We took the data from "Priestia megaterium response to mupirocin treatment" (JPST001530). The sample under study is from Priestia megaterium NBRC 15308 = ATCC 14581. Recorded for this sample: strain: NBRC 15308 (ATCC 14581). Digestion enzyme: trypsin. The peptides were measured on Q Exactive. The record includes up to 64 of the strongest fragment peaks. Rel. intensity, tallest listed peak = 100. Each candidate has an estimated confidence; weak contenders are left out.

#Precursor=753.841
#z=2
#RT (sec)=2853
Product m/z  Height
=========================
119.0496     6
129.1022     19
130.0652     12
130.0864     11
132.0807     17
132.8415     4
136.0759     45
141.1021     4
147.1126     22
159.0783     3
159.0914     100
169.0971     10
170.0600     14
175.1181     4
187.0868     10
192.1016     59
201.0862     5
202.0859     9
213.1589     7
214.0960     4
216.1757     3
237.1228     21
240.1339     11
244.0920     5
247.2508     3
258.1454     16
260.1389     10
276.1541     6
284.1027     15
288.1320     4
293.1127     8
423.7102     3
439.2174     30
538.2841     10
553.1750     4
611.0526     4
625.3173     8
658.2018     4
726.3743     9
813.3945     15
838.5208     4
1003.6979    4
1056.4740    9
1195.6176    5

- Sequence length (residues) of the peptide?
  Residues: 12.

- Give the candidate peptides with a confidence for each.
  YTWNESTSVYEK, 99%

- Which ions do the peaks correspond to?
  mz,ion
129.1022,y1-H2O
130.0864,y1-NH3
136.0759,Y immonium
147.1126,y1
159.0914,W immonium
237.1228,a2
244.0920,internal NE
258.1454,y2-H2O
260.1389,internal TW-CO
276.1541,y2
288.1320,internal TW
293.1127,internal YE
439.2174,y3
538.2841,y4
625.3173,y5
813.3945,y7
1056.4740,y9

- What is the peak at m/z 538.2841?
  For m/z 538.2841, the assignment is y4: the last 4 residues (VYEK), charge 1+.